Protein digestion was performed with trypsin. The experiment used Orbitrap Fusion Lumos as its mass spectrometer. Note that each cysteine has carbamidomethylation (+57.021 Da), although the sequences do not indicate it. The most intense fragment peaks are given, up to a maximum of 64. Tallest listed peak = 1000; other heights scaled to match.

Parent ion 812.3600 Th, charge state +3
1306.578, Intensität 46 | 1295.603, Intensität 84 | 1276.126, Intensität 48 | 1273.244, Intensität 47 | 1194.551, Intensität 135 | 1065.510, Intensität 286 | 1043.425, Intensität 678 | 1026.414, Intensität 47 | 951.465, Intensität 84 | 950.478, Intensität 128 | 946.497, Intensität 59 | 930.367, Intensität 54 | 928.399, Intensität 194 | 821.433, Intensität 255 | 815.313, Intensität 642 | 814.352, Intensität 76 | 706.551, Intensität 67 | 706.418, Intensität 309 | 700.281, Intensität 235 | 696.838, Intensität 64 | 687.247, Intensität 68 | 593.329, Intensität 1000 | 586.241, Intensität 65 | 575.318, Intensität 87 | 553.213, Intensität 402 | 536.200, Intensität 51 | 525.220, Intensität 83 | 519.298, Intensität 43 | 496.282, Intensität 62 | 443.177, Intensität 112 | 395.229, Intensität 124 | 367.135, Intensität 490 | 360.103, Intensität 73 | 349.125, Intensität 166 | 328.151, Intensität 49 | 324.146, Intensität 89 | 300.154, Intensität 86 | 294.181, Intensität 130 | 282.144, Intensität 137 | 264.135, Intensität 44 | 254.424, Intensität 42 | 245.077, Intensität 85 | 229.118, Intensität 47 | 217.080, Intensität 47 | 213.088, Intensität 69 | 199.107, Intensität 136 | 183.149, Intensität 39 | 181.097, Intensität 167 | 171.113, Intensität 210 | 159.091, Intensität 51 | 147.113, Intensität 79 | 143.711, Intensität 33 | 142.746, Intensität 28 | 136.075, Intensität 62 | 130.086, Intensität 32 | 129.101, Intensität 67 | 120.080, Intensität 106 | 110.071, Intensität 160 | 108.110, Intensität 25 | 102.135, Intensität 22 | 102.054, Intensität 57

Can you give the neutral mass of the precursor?
M = (m/z − 1.00728) × 3 = 2434.058 Da.

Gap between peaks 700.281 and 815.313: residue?
gap=115.032; residue=aspartate (D); residue mass=115.027

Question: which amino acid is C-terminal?
Residue: lysine (K).

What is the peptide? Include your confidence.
{"NDHWFDIDPTEDEDLPTTFK": "99%"}

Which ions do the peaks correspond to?
147.113 (y1) | 294.181 (y2) | 395.229 (y3) | 496.282 (y4) | 593.329 (y5) | 706.418 (y6) | 821.433 (y7) | 950.478 (y8) | 1065.510 (y9) | 1194.551 (y10) | 1295.603 (y11) | 696.838 (y12²⁺) | 367.135 (b3) | 553.213 (b4) | 700.281 (b5) | 815.313 (b6) | 928.399 (b7) | 1043.425 (b8) | 129.101 (y1-H2O) | 130.086 (y1-NH3) | 575.318 (y5-H2O) | 349.125 (b3-H2O) | 536.200 (b4-NH3) | 1026.414 (b8-NH3) | 525.220 (a4) | 171.113 (int PT-CO) | 181.097 (int PT-H2O) | 199.107 (int PT) | 213.088 (int DP) | 217.080 (int ED-CO) | 229.118 (int DI) | 245.077 (int ED) | 282.144 (int PTT-H2O) | 300.154 (int PTT) | 324.146 (int HW) | 328.151 (int PTE) | 360.103 (int DED) | 443.177 (int DPTE) | 586.241 (int DHWF) | 687.247 (int PTEDED) | 102.054 (imm(E)) | 110.071 (imm(H)) | 120.080 (imm(F)) | 159.091 (imm(W))

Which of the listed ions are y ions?
y1, y2, y3, y4, y5, y6, y7, y8, y9, y10, y11 and y12.

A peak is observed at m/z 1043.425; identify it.
m/z 1043.425 is assigned as b8, that is, the first 8 residues (NDHWFDID), charge 1+.

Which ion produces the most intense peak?
The m/z 593.329 peak is y5, meaning the last 5 residues (PTTFK), charge 1+.